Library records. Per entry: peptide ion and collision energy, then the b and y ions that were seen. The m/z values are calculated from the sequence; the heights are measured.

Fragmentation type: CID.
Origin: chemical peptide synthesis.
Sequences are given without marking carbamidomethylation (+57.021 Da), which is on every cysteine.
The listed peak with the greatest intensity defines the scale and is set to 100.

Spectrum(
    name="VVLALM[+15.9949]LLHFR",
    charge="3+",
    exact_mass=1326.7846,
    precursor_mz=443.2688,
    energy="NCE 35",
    mz=np.array([175.119,199.144,230.127,286.669,312.228,383.265,416.729,459.246,473.271,496.349,503.810,508.789,565.331,572.330,577.344,614.865,643.385,685.414,756.469,832.450,869.553,1006.612,1016.571]),
    height=np.array([1,10,1,1,3,2,2,1,4,1,1,6,100,7,1,5,1,1,1,1,1,1,1]),
    label=["y1+","b2+","y3++","y4++","b3+","b4+","y6++","y3+","y7++","b5+","b9++","y8++","y9++","y4+","b10++","y10++","b6+","y5+","b7+","y6+","b8+","b9+","y8+"]
)

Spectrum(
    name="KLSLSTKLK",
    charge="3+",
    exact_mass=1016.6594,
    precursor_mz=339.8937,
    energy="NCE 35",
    mz=np.array([147.113,194.650,221.655,242.186,245.173,260.197,265.171,288.689,345.231,379.742,388.292,388.747,436.284,442.302,445.289,489.340,529.334,576.372,630.382,689.456,776.488]),
    height=np.array([4,1,1,7,6,4,2,13,2,2,22,22,20,13,100,14,2,9,2,4,1]),
    label=["y1+","y3++","b4++","b2+","y4++","y2+","b5++","y5++","y6++","b7++","y3+","y7++","b8++","b4+","y8++","y4+","b5+","y5+","b6+","y6+","y7+"]
)

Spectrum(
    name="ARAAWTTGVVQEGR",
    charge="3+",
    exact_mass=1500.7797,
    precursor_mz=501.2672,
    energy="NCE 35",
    mz=np.array([175.119,181.095,228.146,232.140,245.124,294.659,299.183,329.177,344.193,361.183,370.220,372.704,379.701,408.212,423.227,457.746,473.751,489.242,507.280,556.299,566.791,571.309,588.310,602.309,635.831,657.347,664.341,687.378,744.400,758.394,815.416,845.448,914.484,946.495,1013.553]),
    height=np.array([3,1,3,12,5,31,1,4,15,26,2,22,10,14,9,100,6,93,5,6,4,32,73,4,26,8,6,12,13,12,14,3,16,1,3]),
    label=["y1+","y3++","b2+","y2+","y4++","y5++","b3+","b6++","y6++","y3+","b4+","y7++","b7++","b8++","y8++","b9++","y9++","y4+","b10++","b5+","y10++","b11++","y5+","y11++","b12++","b6+","b13++","y6+","y7+","b7+","b8+","y8+","b9+","y9+","b10+"]
)

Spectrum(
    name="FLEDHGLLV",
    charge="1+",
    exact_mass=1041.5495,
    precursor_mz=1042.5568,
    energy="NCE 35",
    mz=np.array([344.254,390.202,401.276,505.229,538.335,642.288,653.362,699.310,782.404,812.394,895.488,925.478]),
    height=np.array([1,1,1,1,6,14,6,15,3,67,1,100]),
    label=["y3+","b3+","y4+","b4+","y5+","b5+","y6+","b6+","y7+","b7+","y8+","b8+"]
)